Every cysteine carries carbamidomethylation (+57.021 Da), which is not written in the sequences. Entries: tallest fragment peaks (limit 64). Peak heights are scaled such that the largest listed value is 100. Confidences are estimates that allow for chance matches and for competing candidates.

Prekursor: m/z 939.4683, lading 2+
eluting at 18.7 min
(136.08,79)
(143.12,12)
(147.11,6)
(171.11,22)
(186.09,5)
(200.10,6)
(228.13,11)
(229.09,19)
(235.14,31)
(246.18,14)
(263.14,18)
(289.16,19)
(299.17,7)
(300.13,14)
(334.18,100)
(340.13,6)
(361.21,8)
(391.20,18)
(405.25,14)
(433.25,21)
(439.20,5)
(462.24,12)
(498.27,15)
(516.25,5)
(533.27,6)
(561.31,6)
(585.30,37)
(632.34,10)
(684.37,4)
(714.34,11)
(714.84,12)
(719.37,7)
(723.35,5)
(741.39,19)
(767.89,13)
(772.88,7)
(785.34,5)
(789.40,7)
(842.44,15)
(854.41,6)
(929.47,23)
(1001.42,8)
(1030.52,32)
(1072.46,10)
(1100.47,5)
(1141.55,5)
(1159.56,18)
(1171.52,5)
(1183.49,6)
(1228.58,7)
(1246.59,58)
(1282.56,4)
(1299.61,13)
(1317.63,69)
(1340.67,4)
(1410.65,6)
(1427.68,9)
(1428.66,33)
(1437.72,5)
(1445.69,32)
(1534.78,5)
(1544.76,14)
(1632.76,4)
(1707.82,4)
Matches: {"AVYVQASETSTGVSHDVK": "very high, 99%"}
Formula: C80H128N22O30
Calculated mass: 1876.9167 Da
Error: +2.9 ppm
Share of listed intensity explained: 84%
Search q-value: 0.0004
Protein: Soluble hydrogenase, small subunit (NITINOP_2642, A0A0S4KWQ8)
Location: 131-148
Order not shown by the fragments: A1-V2
Assignments: 136.08 Imm-Y, 143.12 a2, 147.11 y1, 171.11 b2, 200.10 QA internal, 228.13 VQ internal, 235.14 VY-CO internal, 246.18 y2, 263.14 VY internal, 299.17 VQA internal, 334.18 b3, 340.13 SHD internal, 361.21 y3, 391.20 YVQ internal, 405.25 a4, 433.25 b4, 439.20 VSHD internal, 462.24 YVQA internal, 498.27 y4, 561.31 b5, 585.30 y5, 632.34 b6, 684.37 y6, 714.34 y14-H2O++, 714.84 y14-NH3++, 719.37 b7, 723.35 y14++, 741.39 y7, 772.88 y15++, 842.44 y8, 854.41 y16++, 929.47 y9, 1030.52 y10, 1141.55 y11-H2O, 1159.56 y11, 1228.58 y12-H2O, 1246.59 y12, 1317.63 y13, 1427.68 y14-H2O, 1428.66 y14-NH3, 1445.69 y14, 1544.76 y15, 1632.76 b16, 1707.82 y16

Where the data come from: Sample source (organism): Candidatus Nitrospira inopinata. Protease used: trypsin. Instrument: Q Exactive HF, HCD.